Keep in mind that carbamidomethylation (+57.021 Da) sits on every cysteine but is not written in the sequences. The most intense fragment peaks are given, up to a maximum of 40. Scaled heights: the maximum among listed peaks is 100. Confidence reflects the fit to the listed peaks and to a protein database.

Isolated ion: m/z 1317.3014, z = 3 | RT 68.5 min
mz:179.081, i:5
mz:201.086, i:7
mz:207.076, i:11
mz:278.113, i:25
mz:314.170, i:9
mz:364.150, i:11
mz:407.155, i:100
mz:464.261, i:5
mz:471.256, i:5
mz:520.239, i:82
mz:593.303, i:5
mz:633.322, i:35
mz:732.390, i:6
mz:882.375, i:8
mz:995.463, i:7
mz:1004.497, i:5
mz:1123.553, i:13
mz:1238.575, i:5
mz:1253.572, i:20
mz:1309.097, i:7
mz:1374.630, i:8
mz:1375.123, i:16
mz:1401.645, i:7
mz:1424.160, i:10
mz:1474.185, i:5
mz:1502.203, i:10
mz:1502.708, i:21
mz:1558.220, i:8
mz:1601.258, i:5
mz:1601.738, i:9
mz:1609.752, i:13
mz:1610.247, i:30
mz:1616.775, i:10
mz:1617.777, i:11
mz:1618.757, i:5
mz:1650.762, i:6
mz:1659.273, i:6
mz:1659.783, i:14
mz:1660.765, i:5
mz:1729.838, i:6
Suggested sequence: (carb)-YAELLVSQGVVNQPEYEEEISKYDKICEEAFAR
Estimated confidence: confident
Chemical formula: C174H265N43O60S | Calculated mass: 3948.8728 Da | Precursor error: +2.4 ppm | Backbone bonds with an ion: 20 of 32 | Protein: 2-oxoglutarate dehydrogenase complex component E1 (OGDH, Q02218) | Protein positions: 540-572 | Protein's organism: Homo sapiens | Residues whose order the peaks leave open: S7-Q8, N12-Q13, P14-E19, S21-K22, C27-E28, A30-R33
Fragment ions:
m/z 464.261: y4
m/z 593.303: y5
m/z 882.375: y7
m/z 995.463: y8
m/z 1123.553: y9
m/z 1238.575: y10
m/z 1401.645: y11
m/z 1616.775: y13
m/z 1729.838: y14
m/z 1253.572: y20^2
m/z 1374.630: y22^2
m/z 1424.160: y23^2
m/z 1502.203: y25^2
m/z 1609.752: y27^2
m/z 1659.273: y28^2
m/z 207.076: b1
m/z 278.113: b2
m/z 407.155: b3
m/z 520.239: b4
m/z 633.322: b5
m/z 732.390: b6
m/z 1004.497: b9
m/z 1309.097: y21-NH3^2
m/z 1650.762: y28-NH3^2
m/z 179.081: a1
m/z 201.086: int(AE)
m/z 314.170: int(AEL)
m/z 1375.123: y22^2+i
m/z 1502.708: y25^2+i
m/z 1610.247: y27^2+i
m/z 1617.777: y13+i
m/z 1659.783: y28^2+i

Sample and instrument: Sample from Homo sapiens. Sample conditions: clinical group: histologically normal; time: fetal; material: testis; extract: basic reversed-phase peptide fractionation; method: basic reversed-phase fractionation, LTQ Orbitrap Elite; fraction: 06. The protease used was trypsin. The method of fragmentation was HCD.